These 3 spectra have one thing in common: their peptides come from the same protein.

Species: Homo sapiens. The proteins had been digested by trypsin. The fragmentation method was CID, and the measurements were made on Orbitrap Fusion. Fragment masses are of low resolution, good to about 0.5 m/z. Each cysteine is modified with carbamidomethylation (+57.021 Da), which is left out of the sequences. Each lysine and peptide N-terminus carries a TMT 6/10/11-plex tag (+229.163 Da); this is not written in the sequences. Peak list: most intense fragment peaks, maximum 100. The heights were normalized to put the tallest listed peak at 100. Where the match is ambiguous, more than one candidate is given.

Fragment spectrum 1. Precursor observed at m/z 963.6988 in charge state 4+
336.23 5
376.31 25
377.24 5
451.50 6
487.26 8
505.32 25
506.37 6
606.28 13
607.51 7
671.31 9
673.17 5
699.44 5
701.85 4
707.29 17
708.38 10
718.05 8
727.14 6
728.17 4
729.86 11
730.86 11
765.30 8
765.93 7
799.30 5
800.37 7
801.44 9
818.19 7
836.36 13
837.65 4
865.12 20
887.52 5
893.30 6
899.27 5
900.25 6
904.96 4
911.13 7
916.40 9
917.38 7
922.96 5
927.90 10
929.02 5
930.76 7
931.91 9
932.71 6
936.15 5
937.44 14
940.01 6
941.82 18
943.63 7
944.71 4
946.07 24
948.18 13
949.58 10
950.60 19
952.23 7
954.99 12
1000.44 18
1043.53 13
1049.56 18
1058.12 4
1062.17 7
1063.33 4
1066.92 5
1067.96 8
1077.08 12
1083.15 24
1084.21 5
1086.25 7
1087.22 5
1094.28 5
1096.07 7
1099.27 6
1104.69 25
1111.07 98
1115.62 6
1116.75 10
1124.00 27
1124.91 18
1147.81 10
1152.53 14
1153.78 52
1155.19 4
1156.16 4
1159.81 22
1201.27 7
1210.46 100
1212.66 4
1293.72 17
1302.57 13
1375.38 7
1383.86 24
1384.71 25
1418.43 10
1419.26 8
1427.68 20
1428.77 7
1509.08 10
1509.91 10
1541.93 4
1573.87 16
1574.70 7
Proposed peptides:
1) LLDDISNGYDDSEDGGHTLGDPSYSYETTEK: 99%
Ion assignments: [(376.31, "y1+"), (377.24, "y1+ isotope"), (487.26, "y2-H2O+"), (505.32, "y2+"), (506.37, "y2+ isotope"), (606.28, "y3+"), (707.29, "y4+"), (708.38, "y4+ isotope"), (799.30, "b5+"), (801.44, "y20+++"), (836.36, "y5+"), (1000.44, "b7+"), (1067.96, "b18++"), (1124.00, "b19++"), (1152.53, "b20++"), (1210.46, "b21++"), (1302.57, "b23++"), (1383.86, "b24++"), (1509.08, "b26++")]

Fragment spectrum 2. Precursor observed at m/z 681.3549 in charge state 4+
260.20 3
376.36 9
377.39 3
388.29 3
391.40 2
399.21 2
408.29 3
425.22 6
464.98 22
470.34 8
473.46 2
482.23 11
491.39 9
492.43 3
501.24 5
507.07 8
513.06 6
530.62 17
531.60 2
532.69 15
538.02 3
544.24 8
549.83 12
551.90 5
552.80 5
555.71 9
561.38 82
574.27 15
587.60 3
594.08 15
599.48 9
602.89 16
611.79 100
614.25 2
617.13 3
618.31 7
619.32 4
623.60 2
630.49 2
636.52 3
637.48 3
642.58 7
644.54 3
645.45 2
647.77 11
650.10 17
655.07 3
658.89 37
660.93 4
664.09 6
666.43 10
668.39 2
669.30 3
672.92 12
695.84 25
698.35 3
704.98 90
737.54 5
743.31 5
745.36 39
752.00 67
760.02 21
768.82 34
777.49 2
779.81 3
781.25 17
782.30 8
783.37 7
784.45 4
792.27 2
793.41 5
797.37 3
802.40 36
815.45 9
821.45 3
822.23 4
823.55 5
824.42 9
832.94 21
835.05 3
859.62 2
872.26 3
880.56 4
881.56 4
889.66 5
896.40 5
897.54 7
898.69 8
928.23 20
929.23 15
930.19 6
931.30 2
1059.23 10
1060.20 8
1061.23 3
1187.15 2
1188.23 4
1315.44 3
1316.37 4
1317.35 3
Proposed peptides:
1) EMQYFMQQWTGTNKDK: 99%
Ion assignments: [(376.36, "y1+"), (377.39, "y1+ isotope"), (470.34, "y8+++"), (491.39, "y2+"), (492.43, "y2+ isotope"), (555.71, "y10+++"), (611.79, "y7++"), (618.31, "b3+"), (745.36, "y14+++"), (768.82, "y9++"), (781.25, "b4+"), (782.30, "b4+ isotope"), (832.94, "y10++")]

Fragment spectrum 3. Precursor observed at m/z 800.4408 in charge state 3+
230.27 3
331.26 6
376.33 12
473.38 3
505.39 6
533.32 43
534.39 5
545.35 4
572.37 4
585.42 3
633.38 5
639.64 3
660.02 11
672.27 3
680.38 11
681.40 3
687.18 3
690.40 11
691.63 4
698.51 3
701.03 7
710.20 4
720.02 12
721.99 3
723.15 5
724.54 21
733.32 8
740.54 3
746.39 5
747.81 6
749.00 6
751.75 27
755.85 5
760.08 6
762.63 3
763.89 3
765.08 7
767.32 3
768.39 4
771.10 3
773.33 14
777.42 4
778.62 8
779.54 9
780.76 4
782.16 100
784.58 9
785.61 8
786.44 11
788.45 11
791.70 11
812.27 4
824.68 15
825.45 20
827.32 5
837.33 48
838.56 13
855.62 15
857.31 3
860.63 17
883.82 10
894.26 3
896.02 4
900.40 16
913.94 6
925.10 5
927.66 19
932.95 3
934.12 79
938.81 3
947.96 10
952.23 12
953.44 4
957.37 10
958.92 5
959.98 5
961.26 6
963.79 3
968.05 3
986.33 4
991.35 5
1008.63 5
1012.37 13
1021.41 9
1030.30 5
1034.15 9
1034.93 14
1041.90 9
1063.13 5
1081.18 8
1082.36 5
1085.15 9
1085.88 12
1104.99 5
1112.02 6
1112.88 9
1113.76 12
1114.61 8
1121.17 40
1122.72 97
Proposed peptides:
1) STDFAPIKEDFGQEK: 99%
Ion assignments: [(376.33, "y1+"), (533.32, "b3+"), (534.39, "b3+ isotope"), (633.38, "y3+"), (660.02, "b8++"), (680.38, "b4+"), (681.40, "b4+ isotope"), (690.40, "y4+"), (720.02, "y8++"), (724.54, "b9++"), (782.16, "b10++"), (825.45, "y10++"), (837.33, "y5+"), (855.62, "b11++"), (860.63, "y11++"), (883.82, "b12++"), (934.12, "y12++"), (947.96, "b13++"), (1012.37, "b14++"), (1041.90, "y14++")]

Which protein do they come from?
Microtubule-associated protein 1B (MAP1B, P46821).